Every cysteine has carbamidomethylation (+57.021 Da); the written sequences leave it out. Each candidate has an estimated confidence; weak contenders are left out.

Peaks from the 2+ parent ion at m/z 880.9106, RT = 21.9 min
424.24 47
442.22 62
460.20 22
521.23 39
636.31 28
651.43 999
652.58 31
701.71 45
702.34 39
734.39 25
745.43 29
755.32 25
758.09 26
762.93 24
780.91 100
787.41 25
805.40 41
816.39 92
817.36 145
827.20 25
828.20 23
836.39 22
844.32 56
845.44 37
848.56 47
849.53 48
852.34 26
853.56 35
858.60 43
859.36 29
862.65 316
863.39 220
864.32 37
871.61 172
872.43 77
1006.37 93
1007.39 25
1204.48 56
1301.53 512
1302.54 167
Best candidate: TVASTPPTPTCEDAASR
Conf.: high, 90%
Lower-ranked matches: nothing close
Modified residues: only the fixed ones; Chemical formula: C71H117N21O29S; Matched intensity: 59%; Backbone bonds with an ion: 6 of 16; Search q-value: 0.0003; Cleavage: one end was not made by the enzyme; Order taken from the database: T1-V2, S4-T5, P7-T8, T10-R17
Peaks accounted for: 442.22 (b5-H2O), 460.20 (b5), 636.31 (b7-H2O), 651.43 (y12^2), 745.43 (y14^2), 755.32 (b8), 780.91 (y15^2), 852.34 (b9), 871.61 (p-H2O^2), 1006.37 (y9), 1007.39 (y9 iso1), 1204.48 (y11), 1301.53 (y12), 1302.54 (y12 iso1)

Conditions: Sample details: run type: standard; material: synthetic tryptic peptide pool. Acquired on Orbitrap Fusion ETD with CID. The fragment scans are low resolution (about ±0.5 m/z). The sample consists of synthetic peptides.